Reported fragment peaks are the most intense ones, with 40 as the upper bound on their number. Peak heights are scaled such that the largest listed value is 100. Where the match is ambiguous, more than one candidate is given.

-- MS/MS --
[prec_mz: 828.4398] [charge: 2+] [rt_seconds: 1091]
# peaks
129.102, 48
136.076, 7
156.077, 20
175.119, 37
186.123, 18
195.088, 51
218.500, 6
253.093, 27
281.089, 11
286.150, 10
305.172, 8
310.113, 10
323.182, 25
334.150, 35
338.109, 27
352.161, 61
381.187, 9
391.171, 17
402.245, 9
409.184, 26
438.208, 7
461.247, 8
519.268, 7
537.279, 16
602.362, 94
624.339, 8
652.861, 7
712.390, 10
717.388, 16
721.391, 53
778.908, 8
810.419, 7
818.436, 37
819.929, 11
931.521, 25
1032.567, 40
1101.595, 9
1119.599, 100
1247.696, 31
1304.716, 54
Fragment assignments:
ion	m/z
y1	175.12
int. GK	186.12
int. HG	195.09
int. DH	253.09
y2-NH3	286.15
int. DHG	310.11
int. HGK	323.18
b3-H2O	334.15
b3	352.16
a4	381.19
b4-H2O	391.17
y3	402.25
b4	409.18
int. DHGK	438.21
b9-H2O(2+)	461.25
b5-H2O	519.27
b5	537.28
y5	602.36
y12(2+)	652.86
y13-H2O(2+)	712.39
y6	717.39
y13(2+)	721.39
y14(2+)	778.91
y7	818.44
p-NH3(2+)	819.93
y8	931.52
y9	1032.57
y10-H2O	1101.60
y10	1119.60
y11	1247.70
y12	1304.72
Best candidate: VDHGKSTLTDSLVQR (prob. 99%)
Modified residues: none | Calculated monoisotopic mass: 1654.8638 Da | Explained intensity: 86% | Bonds covered: 12 of 14 | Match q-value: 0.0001 | Cleavage: one end was not made by the enzyme | Order not shown by the fragments: S11-L12, V13-Q14

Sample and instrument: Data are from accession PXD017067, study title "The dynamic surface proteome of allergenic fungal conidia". Sample details: organism: Alternaria alternata; material: resting conidia. The protein sample was treated with trypsin for digestion. The experiment used Q Exactive as its mass spectrometer.